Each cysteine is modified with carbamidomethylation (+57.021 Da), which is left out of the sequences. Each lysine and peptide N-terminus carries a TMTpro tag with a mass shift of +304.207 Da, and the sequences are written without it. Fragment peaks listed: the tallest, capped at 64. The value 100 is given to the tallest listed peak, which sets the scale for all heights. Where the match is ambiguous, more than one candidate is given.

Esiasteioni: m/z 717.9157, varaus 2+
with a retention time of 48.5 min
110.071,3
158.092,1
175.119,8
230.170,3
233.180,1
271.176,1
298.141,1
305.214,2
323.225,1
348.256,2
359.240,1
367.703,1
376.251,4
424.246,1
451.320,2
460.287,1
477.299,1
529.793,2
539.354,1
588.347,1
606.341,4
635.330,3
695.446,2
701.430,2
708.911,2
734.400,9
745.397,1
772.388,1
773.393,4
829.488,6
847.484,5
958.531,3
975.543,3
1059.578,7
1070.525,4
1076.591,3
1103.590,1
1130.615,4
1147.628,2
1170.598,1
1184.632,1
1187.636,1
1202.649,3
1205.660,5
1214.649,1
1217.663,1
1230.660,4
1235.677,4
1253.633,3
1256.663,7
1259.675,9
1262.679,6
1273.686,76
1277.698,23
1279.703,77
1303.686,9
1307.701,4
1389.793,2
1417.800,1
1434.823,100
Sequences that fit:
1) ATEQLQTALR, 99%
Modifications: only the fixed ones
Elemental formula: C55[13C]7H108N16[15N]2O20
Theoretical neutral mass: 1433.8163 Da
Share of listed intensity explained: 38%
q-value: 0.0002
Protein's organism: Rattus norvegicus
Neutral mass: 1433.817 Da
Order not shown by the fragments: none
Annotated peaks:
* 158.092 = y1-NH3
* 175.119 = y1
* 271.176 = y2-NH3
* 305.214 = whole tag
* 348.256 = a1
* 359.240 = y3
* 376.251 = b1
* 460.287 = y4
* 477.299 = b2
* 588.347 = y5
* 606.341 = b3
* 701.430 = y6
* 708.911 = parent-H2O 2+
* 734.400 = b4
* 829.488 = y7
* 847.484 = b5
* 958.531 = y8
* 975.543 = b6
* 1059.578 = y9
* 1076.591 = b7
* 1147.628 = b8
* 1434.823 = parent

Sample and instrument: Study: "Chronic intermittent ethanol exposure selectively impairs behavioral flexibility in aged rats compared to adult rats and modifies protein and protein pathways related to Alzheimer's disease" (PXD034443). Biological source: Rattus norvegicus. Conditions of this sample: material: hippocampus; time: young adult (8 weeks old at start); tmt mix: ethanol gavage and water gavage rats; fraction: 22. Peptides were produced with trypsin as the protease. Mass spectrometer used: Q Exactive HF.